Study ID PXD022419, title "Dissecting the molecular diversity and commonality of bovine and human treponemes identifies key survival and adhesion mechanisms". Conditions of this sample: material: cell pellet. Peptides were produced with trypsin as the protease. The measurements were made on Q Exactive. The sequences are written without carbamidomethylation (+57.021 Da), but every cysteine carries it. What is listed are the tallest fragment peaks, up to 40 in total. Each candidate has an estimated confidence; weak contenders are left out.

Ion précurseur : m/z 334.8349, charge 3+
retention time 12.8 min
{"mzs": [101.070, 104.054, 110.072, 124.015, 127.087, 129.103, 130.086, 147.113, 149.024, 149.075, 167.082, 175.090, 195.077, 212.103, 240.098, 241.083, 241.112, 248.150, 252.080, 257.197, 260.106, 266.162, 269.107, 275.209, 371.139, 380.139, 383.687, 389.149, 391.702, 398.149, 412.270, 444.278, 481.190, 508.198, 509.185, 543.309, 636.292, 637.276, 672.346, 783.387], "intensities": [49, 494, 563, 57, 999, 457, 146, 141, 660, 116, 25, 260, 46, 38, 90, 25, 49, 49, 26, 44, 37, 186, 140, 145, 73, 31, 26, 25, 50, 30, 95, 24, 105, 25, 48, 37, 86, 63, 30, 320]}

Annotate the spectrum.
y1 +K	147.11
y2 +K	275.21
y3 +H	412.27
y4 +M	543.31
y5 +E	672.35
y1-H2O	129.10
y1-NH3	130.09
y2-H2O	257.20
y6-NH3	783.39
y6-H2O++	391.70
a2	175.09
MQE-H2O internal	371.14
EMH-H2O internal	380.14
MQE internal	389.15
EMH internal	398.15
Q immonium	101.07
M immonium	104.05
H immonium	110.07

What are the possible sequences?
AMQEMHKK - 99%

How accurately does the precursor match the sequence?
m/z (calc) = 334.8335; error = +4.2 ppm.

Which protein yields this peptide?
Peptidyl-prolyl cis-trans isomerase (fkpA, A0A0B7GQY3, Treponema phagedenis), residues 110 to 117; it is shared, with other genes numbering 1.

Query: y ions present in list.
y1, y2, y3, y4 and y5.

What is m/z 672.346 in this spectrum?
The ion observed at m/z 672.346 is y5. It represents the last 5 residues (EMHKK), charge 1+.